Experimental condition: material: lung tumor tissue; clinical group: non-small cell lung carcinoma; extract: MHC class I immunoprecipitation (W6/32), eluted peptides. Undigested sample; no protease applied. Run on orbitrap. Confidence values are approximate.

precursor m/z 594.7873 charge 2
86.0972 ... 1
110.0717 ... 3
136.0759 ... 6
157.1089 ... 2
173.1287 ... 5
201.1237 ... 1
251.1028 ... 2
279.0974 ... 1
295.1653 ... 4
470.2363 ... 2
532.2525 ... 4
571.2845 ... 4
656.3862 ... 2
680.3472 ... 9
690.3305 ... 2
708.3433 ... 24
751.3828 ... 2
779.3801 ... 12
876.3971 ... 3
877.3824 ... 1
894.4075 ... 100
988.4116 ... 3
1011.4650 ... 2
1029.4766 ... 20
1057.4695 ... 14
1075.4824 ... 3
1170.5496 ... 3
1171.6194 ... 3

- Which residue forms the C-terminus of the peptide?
  L/I = leucine or isoleucine.

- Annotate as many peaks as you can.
  b8 at 894.4075, b6 at 708.3433, a9 at 1029.4766, b9 at 1057.4695, b7 at 779.3801, a6 at 680.3472, Y immonium at 136.0759, b5 at 571.2845, y2 at 295.1653, H immonium at 110.0717, b8-H2O at 876.3971, a7 at 751.3828, int DY-CO at 251.1028, b4 at 470.2363, b6-H2O at 690.3305, int DY at 279.0974, L/I immonium at 86.0972, b8-NH3 at 877.3824

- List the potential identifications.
  RPSETHADYL
Confidence: 0.99

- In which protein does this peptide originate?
  E3 ubiquitin-protein ligase XIAP (XIAP, P98170), residues 131 to 140.

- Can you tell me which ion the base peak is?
  m/z 894.4075 corresponds to b8, i.e. the first 8 residues (RPSETHAD), charge 1+.

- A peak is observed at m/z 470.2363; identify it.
  The ion b4 accounts for m/z 470.2363: the first 4 residues (RPSE), charge 1+.

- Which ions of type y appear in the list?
  y2.